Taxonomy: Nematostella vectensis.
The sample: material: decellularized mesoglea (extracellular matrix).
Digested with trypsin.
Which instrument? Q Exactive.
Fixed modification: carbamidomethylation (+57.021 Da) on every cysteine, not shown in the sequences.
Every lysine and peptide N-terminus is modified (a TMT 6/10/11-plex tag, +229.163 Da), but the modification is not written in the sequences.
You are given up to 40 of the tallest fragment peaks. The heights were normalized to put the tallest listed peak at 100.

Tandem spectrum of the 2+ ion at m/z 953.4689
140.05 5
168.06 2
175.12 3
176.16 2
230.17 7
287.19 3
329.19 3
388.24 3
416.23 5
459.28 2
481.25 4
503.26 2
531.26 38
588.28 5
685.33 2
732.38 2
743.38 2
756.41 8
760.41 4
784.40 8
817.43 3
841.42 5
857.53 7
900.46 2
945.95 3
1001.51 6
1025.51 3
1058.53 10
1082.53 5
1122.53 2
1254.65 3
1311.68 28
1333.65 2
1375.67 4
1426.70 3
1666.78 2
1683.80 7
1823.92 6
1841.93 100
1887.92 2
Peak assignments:
y1	175.12
cleaved tag	230.17
b1	287.19
y3	329.19
a2	388.24
b2	416.23
a3	503.26
b3	531.26
b4	588.28
b5	685.33
a6	756.41
y8-CH4SO	760.41
b6	784.40
y9-CH4SO	817.43
b7	841.42
y11-CH4SO	1001.51
b9	1025.51
y12-CH4SO	1058.53
b10	1082.53
y12	1122.53
y14-CH4SO	1254.65
y15-CH4SO	1311.68
b13	1333.65
y15	1375.67
y16-CH4SO	1426.70
Proposed sequence: GEDGPVGPSGPPGPM(+15.99)GPR, almost certain, 99%
Mods: oxidation on M15
Elemental formula: C78[13C]4H129N22[15N]O27S
Calculated mass: 1904.9254 Da
Mass error: -1.1 ppm
Intensity explained: 53%
Bond coverage: 12 of 17
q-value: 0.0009
Organism: Nematostella vectensis
Measured neutral mass: 1904.923 Da
Residues the ladder does not order: P8-S9, P11-G13, P14-M15, G16-P17